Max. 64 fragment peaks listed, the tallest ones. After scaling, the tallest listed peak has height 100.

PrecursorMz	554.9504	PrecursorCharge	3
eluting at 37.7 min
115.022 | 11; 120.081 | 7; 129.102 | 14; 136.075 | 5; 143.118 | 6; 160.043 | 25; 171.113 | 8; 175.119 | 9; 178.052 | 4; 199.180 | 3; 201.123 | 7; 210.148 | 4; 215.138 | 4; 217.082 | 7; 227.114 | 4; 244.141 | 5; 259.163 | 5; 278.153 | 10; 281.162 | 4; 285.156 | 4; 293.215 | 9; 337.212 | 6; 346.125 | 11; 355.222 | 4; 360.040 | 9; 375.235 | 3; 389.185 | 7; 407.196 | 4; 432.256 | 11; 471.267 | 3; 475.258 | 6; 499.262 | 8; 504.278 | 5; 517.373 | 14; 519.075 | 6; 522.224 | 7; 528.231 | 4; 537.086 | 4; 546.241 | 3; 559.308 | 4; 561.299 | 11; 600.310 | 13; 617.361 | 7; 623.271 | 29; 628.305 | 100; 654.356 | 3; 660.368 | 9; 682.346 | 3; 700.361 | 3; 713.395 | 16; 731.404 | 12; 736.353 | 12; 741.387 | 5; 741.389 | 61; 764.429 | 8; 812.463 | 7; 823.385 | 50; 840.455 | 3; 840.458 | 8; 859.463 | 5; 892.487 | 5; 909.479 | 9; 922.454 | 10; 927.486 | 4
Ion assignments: 278.153 [y2 +MK], 407.196 [y3 +E], 522.224 [y4 +D], 623.271 [y5 +T], 736.353 [y6 +I], 823.385 [y7 +S], 922.454 [y8 +V], 244.141 [b2 +SR], 499.262 [b5 +PSA], 628.305 [b6 +E], 741.389 [b7 +I], 840.458 [b8 +V], 927.486 [b9 +S], 129.102 [y1-H2O], 389.185 [y3-H2O], 227.114 [b2-NH3], 909.479 [b9-H2O], 471.267 [a5], 600.310 [a6], 713.395 [a7], 812.463 [a8], 201.123 [int SI], 215.138 [int IT], 217.082 [int TD], 346.125 [int TDE]
First choice: SRPSAEIVSITDEMK 0.99
Elemental formula: C69H119N19O26S
Monoisotopic mass: 1661.8294 Da
Mass error: -0.0 ppm
Observed mass: 1661.829 Da
Order taken from the database: S1-R2, P3-A5, M14-K15

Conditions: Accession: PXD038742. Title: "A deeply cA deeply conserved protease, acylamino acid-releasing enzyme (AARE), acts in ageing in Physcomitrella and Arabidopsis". Sample details: organism: Physcomitrella patens. Protease: trypsin. Instrument | Q Exactive.